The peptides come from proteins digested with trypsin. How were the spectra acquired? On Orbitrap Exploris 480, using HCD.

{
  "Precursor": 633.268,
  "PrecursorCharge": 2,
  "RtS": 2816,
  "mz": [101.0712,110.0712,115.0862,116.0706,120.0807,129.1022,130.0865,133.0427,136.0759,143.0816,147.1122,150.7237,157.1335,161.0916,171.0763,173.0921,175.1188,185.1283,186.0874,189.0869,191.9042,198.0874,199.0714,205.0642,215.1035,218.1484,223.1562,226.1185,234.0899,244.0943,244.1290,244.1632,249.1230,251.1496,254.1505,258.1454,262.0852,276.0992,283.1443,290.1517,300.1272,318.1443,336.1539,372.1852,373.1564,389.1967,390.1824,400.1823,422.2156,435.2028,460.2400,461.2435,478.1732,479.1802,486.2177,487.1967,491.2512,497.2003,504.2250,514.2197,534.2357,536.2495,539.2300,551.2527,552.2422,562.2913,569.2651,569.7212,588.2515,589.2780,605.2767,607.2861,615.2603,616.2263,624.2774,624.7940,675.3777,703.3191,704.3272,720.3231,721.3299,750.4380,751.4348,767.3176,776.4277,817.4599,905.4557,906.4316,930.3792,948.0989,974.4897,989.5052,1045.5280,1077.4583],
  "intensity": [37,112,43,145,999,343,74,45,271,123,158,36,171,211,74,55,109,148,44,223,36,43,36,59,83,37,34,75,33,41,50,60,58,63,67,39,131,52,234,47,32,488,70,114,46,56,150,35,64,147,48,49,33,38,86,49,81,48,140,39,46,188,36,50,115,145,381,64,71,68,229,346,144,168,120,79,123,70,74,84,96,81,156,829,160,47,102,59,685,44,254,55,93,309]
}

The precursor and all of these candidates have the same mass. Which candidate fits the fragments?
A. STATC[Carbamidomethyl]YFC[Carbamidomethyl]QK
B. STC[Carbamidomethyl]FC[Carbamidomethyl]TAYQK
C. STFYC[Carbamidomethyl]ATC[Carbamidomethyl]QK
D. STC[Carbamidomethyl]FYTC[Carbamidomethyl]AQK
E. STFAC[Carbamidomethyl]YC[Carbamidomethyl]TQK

Choice C (STFYC[Carbamidomethyl]ATC[Carbamidomethyl]QK).

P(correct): 0.99
Labelled peaks:
| m/z | ion |
|---|---|
| 147.1122 | y1 |
| 435.2028 | y3 |
| 536.2495 | y4 |
| 607.2861 | y5 |
| 767.3176 | y6 |
| 930.3792 | y7 |
| 1077.4583 | y8 |
| 539.2300 | y8^2+ |
| 189.0869 | b2 |
| 336.1539 | b3 |
| 129.1022 | y1-H2O |
| 130.0865 | y1-NH3 |
| 258.1454 | y2-NH3 |
| 589.2780 | y5-H2O |
| 171.0763 | b2-H2O |
| 318.1443 | b3-H2O |
| 161.0916 | a2 |
| 173.0921 | internal AT |
| 234.0899 | internal TC[Carbamidomethyl]-CO |
| 249.1230 | internal TF |
| 262.0852 | internal TC[Carbamidomethyl] |
| 101.0712 | immonium Q |
| 120.0807 | immonium F |
| 133.0427 | immonium C(cam) |
| 136.0759 | immonium Y |